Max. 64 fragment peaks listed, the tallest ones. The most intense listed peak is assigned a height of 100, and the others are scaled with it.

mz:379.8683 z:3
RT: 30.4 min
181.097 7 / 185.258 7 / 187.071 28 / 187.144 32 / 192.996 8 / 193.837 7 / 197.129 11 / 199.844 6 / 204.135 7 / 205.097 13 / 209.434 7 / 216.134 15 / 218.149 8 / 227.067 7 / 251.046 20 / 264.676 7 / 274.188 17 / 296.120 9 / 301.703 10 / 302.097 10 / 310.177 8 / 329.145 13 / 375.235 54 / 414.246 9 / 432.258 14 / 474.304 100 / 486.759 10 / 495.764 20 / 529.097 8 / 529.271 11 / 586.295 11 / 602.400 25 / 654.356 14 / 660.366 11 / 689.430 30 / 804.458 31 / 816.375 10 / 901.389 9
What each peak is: 375.24 (y3); 474.30 (y4); 602.40 (y5); 301.70 (y5²⁺); 689.43 (y6); 804.46 (y7); 495.76 (y9²⁺); 205.10 (b2); 486.76 (y9-H2O²⁺); 187.07 (int(GE)); 216.13 (int(SK)); 302.10 (int(GED))
Peptide: FGEDSKVSLR (prob. 99%)
Elemental formula: C49H80N14O17
Intensity explained: 56%
Protein match: Ribosome-recycling factor (frr, Q8KC49)
Position in protein: 121-130
Residues whose order the peaks leave open: S8-R10

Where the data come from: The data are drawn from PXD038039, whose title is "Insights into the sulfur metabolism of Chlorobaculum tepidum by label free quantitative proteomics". The sample was sourced from Chlorobaculum tepidum TLS. Sample details: material: extracellular sulfur globules; time: 20 hours post incubation. Cleaved with trypsin. MS/MS fragmentation: HCD.